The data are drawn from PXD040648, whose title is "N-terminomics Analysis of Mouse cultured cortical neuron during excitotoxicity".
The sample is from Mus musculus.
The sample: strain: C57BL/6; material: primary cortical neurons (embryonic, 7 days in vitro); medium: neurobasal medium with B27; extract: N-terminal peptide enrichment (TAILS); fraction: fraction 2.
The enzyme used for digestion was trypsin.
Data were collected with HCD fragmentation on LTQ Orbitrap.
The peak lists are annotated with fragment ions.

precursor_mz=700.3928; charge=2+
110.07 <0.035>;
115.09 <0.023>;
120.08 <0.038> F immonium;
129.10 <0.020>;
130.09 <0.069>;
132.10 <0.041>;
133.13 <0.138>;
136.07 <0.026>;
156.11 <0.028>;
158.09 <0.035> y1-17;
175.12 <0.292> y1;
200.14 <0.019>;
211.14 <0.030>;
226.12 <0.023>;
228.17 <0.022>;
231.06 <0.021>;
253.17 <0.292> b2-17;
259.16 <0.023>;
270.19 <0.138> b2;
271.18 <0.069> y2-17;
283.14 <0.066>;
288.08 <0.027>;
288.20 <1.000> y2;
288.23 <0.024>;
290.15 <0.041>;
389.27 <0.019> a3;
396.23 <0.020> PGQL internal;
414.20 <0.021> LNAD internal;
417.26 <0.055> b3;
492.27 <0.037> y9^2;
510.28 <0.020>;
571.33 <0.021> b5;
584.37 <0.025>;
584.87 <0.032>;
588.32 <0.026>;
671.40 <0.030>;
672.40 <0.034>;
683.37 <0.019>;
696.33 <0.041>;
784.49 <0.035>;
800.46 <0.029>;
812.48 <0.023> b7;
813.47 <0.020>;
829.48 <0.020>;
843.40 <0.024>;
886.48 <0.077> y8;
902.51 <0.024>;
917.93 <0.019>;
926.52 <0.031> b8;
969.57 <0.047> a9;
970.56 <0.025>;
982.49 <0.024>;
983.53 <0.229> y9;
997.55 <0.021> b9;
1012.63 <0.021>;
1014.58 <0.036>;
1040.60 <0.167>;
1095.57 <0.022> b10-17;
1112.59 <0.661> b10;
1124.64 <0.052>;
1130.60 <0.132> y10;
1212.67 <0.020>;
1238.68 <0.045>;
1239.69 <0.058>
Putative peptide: LRFPGQLNADLR (0.99)
PTMs: none
Elemental formula: C62H102N20O17
Monoisotopic mass: 1398.7732 Da
Matched intensity: 68%
Residues the ladder does not order: L1-R2, Q6-L7